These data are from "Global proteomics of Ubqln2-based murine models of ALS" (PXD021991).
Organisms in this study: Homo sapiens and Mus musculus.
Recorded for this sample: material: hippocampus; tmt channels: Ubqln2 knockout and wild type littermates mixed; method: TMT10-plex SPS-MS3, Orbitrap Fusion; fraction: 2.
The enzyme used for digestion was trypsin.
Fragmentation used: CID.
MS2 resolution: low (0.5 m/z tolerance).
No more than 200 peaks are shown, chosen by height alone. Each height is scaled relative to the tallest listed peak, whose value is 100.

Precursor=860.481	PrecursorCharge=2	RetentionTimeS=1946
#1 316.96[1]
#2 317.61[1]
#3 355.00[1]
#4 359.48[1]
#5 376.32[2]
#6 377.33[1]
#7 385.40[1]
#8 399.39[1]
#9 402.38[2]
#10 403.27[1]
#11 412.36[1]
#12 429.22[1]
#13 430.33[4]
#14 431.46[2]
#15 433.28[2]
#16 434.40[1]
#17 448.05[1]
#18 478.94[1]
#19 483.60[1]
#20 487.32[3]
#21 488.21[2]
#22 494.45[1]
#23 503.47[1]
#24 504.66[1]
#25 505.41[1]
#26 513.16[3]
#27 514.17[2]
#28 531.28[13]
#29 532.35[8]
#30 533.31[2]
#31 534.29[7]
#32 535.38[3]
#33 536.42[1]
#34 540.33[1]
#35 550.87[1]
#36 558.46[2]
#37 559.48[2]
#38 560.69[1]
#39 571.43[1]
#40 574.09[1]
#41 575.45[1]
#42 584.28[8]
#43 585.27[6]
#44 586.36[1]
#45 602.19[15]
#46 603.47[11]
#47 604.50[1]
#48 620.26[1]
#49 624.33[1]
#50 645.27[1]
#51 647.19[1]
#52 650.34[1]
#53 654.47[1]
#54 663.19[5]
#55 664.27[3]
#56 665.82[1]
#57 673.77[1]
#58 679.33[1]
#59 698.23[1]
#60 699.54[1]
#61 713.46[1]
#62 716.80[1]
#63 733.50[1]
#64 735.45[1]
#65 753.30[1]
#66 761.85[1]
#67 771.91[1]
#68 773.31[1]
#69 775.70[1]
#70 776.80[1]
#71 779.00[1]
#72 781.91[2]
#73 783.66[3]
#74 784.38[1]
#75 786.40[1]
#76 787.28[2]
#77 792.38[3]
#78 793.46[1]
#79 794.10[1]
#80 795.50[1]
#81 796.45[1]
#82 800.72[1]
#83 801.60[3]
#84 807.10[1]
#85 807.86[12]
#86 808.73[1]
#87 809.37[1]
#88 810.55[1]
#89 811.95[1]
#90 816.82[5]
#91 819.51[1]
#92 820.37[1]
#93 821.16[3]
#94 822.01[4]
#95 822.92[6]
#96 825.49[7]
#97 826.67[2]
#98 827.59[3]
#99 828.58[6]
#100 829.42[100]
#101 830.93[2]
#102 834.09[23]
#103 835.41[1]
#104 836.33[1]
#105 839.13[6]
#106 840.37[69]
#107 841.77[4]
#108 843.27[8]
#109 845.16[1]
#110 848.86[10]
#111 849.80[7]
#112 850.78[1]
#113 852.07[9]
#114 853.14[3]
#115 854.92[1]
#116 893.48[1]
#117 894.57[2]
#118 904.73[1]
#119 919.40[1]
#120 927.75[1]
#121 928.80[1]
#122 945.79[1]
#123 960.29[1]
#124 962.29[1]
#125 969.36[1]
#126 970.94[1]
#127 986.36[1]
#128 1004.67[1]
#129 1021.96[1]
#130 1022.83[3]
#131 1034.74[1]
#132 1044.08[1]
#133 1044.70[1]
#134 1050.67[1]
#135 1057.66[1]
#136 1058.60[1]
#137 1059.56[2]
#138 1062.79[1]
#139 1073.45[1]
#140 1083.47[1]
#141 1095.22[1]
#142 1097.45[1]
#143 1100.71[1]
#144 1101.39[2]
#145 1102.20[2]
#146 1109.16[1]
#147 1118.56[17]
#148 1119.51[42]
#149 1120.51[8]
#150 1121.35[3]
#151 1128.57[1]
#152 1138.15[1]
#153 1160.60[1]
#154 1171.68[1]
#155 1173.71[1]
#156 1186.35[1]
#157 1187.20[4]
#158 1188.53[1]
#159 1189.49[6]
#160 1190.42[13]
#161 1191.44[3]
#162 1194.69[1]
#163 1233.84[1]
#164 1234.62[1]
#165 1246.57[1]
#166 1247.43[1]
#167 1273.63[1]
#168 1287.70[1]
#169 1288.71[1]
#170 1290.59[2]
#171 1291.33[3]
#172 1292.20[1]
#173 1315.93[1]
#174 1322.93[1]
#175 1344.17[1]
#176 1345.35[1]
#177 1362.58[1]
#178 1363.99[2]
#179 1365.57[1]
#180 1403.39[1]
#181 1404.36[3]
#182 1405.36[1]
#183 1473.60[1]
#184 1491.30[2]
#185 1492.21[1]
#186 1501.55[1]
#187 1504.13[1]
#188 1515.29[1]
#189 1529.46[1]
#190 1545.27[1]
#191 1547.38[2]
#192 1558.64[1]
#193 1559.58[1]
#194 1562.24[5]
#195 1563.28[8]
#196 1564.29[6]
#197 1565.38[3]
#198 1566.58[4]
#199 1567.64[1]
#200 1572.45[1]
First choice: (tmt)-SLTAPQTEETGK(tmt) - almost certain, 99%
PTMs: a TMT 6/10/11-plex tag on the N-terminus and a TMT 6/10/11-plex tag on K12
Molecular formula: C68[13C]8H128N16[15N]2O26
Monoisotopic mass: 1718.9456 Da
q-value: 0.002
Observed mass: 1718.947 Da
Peptide ends: one end was not made by the enzyme
Order not fixed by the main ion series: S1-L2, P5-T7
Ion assignments: 1118.56 y8 | 602.19 b4 | 531.28 b3 | 584.28 b4-H2O | 534.29 y3 | 1189.49 y9 | 663.19 y4 | 430.33 b2 | 792.38 y5 | 535.38 y3 13C | 664.27 y4 13C | 402.38 a2 | 433.28 y2 | 376.32 y1 | 793.46 y5 13C